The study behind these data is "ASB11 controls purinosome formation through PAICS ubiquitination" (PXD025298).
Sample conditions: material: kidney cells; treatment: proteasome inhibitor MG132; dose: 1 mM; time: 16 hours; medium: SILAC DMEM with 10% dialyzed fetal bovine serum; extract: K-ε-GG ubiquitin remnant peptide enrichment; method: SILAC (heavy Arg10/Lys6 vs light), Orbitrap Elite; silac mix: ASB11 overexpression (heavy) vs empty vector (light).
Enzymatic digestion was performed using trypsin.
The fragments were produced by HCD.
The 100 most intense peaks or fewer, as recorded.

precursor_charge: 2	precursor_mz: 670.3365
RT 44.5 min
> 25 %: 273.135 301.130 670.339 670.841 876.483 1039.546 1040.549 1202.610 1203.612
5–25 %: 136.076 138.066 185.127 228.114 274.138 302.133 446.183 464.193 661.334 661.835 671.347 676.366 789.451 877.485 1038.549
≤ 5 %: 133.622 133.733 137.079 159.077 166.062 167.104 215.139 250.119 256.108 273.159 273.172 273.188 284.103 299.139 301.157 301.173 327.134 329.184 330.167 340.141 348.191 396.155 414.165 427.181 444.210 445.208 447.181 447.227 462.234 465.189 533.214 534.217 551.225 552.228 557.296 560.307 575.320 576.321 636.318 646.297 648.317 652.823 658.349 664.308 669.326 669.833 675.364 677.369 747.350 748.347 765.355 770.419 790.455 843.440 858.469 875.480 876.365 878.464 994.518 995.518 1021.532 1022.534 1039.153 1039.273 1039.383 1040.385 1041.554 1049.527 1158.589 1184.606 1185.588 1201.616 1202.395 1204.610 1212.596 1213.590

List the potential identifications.
HYYSITINYR(+10)
How sure: secure

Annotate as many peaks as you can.
ion	m/z
y8	1039.546
a2	273.135
b2	301.130
y9	1202.610
y8 M+1	1040.549
prec^2+	670.339
y7	876.483
y9 M+1	1203.612
prec^2+ M+1	670.841
b3-H2O	446.183
y5	676.366
y7 M+1	877.485
imm. Y	136.076
prec^2+ M+2	671.347
b2 M+1	302.133
b3	464.193
y6	789.451
prec-H2O^2+	661.334
y1	185.127
prec-H2O^2+ M+1	661.835
int YY-CO	299.139
b3-H2O M+1	447.181
y3	462.234
y4	575.320
y8-H2O	1021.532
y5 M+1	677.369
b4	551.225
y8 M+2	1041.554
y6 M+1	790.455
b4-H2O	533.214
y9 M+2	1204.610
int YY	327.134
y2	348.191
b3 M+1	465.189
b5-H2O	646.297
y8-H2O M+1	1022.534
b6	765.355
b6-H2O	747.350
y9-H2O	1184.606
int YYS-H2O	396.155
y7-H2O	858.469
int YYS	414.165
b5	664.308
y9-NH3	1185.588
y4 M+1	576.321
int TIN	329.184
a5	636.318
imm. Y M+1	137.079
int IT	215.139
b4 M+1	552.228
b6-H2O M+1	748.347
b4-H2O M+1	534.217
y5-H2O	658.349

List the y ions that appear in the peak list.
y1, y2, y3, y4, y5, y6, y7, y8 and y9.

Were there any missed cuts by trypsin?
No missed cleavages.

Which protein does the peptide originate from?
26S proteasome non-ATPase regulatory subunit 14 (PSMD14, O00487), residues 199 to 208.